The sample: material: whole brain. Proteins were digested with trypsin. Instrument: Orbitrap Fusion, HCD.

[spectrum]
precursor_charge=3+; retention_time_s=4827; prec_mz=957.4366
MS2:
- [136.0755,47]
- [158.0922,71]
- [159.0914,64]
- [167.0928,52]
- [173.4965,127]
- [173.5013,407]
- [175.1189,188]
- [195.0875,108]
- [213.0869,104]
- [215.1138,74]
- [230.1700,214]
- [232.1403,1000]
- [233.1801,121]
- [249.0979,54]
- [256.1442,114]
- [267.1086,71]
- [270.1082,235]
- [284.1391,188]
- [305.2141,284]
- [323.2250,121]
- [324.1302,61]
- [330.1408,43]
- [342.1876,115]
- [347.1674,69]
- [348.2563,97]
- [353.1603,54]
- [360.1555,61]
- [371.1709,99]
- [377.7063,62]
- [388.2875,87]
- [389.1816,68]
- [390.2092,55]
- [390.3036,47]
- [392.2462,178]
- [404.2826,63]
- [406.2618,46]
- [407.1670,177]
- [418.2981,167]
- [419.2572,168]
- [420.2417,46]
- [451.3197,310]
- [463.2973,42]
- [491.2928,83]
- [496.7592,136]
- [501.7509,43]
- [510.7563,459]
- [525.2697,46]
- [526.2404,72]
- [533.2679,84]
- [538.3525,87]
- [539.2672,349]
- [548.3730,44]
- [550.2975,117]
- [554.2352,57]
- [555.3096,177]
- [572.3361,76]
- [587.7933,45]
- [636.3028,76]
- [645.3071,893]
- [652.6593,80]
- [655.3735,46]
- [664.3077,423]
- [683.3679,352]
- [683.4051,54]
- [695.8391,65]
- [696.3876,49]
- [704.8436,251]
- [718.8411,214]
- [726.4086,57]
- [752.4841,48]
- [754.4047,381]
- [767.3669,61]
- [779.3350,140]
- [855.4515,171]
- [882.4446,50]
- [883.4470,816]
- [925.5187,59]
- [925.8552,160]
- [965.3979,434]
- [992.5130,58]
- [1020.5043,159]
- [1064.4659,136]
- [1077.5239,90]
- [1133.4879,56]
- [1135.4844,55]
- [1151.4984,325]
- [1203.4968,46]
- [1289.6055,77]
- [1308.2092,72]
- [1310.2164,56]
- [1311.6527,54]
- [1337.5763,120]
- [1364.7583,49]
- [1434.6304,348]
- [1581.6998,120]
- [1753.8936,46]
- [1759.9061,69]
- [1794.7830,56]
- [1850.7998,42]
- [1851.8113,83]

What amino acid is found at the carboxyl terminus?
R = arginine.

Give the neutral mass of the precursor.
Mass (neutral) 2869.288 Da, computed as (m/z − 1.00728) × 3.

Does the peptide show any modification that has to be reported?
Yes, list a TMTpro tag on the N-terminus.

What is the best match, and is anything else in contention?
(tmtpro)-SYQAEHGPDFPWSVGEDMSVDGR (99%)

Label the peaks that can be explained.
175.1189 [y1] | 232.1403 [y2] | 347.1674 [y3] | 533.2679 [y5] | 664.3077 [y6] | 779.3350 [y7] | 965.3979 [y9] | 1064.4659 [y10] | 1151.4984 [y11] | 1337.5763 [y12] | 1434.6304 [y13] | 1581.6998 [y14] | 1850.7998 [y17] | 392.2462 [b1] | 555.3096 [b2] | 683.3679 [b3] | 754.4047 [b4] | 883.4470 [b5] | 1020.5043 [b6] | 510.7563 [b6^2+] | 1077.5239 [b7] | 539.2672 [b7^2+] | 587.7933 [b8^2+] | 1289.6055 [b9] | 645.3071 [b9^2+] | 718.8411 [b10^2+] | 767.3669 [b11^2+] | 158.0922 [y1-NH3] | 215.1138 [y2-NH3] | 330.1408 [y3-NH3] | 1133.4879 [y11-H2O] | 501.7509 [b6-H2O^2+] | 636.3028 [b9-H2O^2+] | 655.3735 [a3] | 726.4086 [a4] | 855.4515 [a5] | 992.5130 [a6] | 167.0928 [internal HG-CO] | 195.0875 [internal HG] | 213.0869 [internal PD] | 249.0979 [internal EH-H2O] | 256.1442 [internal PW-CO] | 267.1086 [internal EH] | 270.1082 [internal GPD] | 284.1391 [internal PW] | 324.1302 [internal EHG] | 353.1603 [internal PWS-H2O] | 360.1555 [internal PDF] | 371.1709 [internal PWS] | 407.1670 [internal HGPD] | 136.0755 [imm Y] | 159.0914 [imm W] | 305.2141 [intact tag] | 1851.8113 [y17 isotope]